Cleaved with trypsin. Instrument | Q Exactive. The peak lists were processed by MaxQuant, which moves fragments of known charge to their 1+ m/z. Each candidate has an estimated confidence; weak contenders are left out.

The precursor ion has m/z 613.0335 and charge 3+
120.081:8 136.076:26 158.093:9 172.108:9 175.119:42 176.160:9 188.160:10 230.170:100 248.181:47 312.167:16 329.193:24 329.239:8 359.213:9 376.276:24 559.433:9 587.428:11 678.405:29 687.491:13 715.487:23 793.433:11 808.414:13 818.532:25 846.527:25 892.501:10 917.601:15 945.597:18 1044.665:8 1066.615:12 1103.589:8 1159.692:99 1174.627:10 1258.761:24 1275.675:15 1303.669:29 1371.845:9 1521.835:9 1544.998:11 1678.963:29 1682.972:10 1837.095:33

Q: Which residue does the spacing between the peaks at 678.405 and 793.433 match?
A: The gap amounts to 115.028; the matching residue is aspartate (D) at residue mass 115.027.

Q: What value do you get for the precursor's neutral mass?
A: Using (m/z − 1.00728) × 3, the mass is 1836.079 Da.

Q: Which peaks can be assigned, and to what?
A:
230.170 → whole tag
1159.692 → b6
175.119 → y1
1837.095 → parent
678.405 → y6
846.527 → b3
818.532 → a3
329.193 → y3
1258.761 → b7
715.487 → b2
945.597 → b4
312.167 → y3-NH3
917.601 → a4
687.491 → a2
587.428 → b1
793.433 → y7
892.501 → y8
158.093 → y1-NH3
1371.845 → b8
559.433 → a1
1044.665 → b5

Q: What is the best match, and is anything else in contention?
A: (tmt)-K(tmt)QMVVDVLHPGR
ID confidence: 0.99
Not ruled out: none in contention

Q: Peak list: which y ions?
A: y1, y3, y6, y7 and y8.

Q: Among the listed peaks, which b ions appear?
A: b1, b2, b3, b4, b5, b6, b7 and b8.